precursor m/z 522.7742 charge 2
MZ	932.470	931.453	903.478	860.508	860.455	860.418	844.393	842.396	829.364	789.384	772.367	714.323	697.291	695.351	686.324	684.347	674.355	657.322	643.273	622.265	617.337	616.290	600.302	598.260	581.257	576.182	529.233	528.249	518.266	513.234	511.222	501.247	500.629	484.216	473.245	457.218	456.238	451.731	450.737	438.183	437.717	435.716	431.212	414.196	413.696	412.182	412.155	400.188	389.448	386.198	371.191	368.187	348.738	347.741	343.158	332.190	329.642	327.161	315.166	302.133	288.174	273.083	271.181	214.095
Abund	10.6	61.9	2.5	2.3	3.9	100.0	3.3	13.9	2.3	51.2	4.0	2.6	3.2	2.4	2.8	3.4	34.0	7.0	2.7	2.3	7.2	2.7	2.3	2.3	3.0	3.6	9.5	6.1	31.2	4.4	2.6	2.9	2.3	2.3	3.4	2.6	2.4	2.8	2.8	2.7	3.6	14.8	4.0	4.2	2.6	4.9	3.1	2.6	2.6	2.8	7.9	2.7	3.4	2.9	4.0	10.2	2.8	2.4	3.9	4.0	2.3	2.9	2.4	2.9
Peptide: LAADGVWNAK (99%)
Modified residues: none | Elemental formula: C47H73N13O14 | Protein match: NACHT, LRR and PYD domains-containing protein 5 (NLRP5, Q647I9) | Location: 435-444 | Taxon: Bos taurus | Measured neutral mass: 1043.534 Da
Marked peaks: y_8 860.418, y_9 931.453, y_7 789.384, y_6 674.355, y_4 518.266, y_8-H2O 842.396, y_3 332.190, b_4 371.191, y_5 617.337, y_6-NH3 657.322, internal ADGV 343.158, y_3-NH3 315.166, y_4-NH3 501.247, internal GVWN 457.218, b_7-H2O 695.351, y_5-NH3 600.302

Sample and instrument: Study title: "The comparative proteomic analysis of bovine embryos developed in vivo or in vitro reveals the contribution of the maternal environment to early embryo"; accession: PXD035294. Species of origin: Bos taurus. enzyme=trypsin. Spectrometer: timsTOF.